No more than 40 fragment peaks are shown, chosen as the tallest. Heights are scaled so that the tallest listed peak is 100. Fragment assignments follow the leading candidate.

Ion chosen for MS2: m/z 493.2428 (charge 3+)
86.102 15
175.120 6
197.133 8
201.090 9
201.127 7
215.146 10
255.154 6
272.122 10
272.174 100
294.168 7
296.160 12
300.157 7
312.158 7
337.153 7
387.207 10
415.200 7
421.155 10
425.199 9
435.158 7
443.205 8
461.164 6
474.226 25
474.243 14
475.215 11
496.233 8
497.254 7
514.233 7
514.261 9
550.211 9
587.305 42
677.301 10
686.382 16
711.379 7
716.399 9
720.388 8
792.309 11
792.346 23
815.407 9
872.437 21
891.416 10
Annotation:
* 175.120 = y1
* 201.090 = internal AE
* 272.174 = y2
* 296.160 = b3-H2O
* 425.199 = b4-H2O
* 443.205 = b4
* 474.226 = y4
* 496.233 = b5-H2O
* 514.261 = b5
* 587.305 = y5
* 677.301 = b6
* 686.382 = y6
* 792.346 = b7
* 891.416 = b8
Shortlist: {"EIAEAYDVLSDPR": 0.99}
Molecular formula: C64H100N16O24
Precursor error: -2.1 ppm
Explained intensity: 55%
Backbone bonds with an ion: 8 of 12
Protein match: DnaJ homolog subfamily B member 1 (DNAJB1, P25685)
Organism: Homo sapiens

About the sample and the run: The biological source of the sample is Homo sapiens. Experimental condition: strain: induced pluripotent stem cell line 606A1, passage 46; material: cell lysate. Proteins were proteolysed with trypsin. Spectra were acquired on TripleTOF 5600.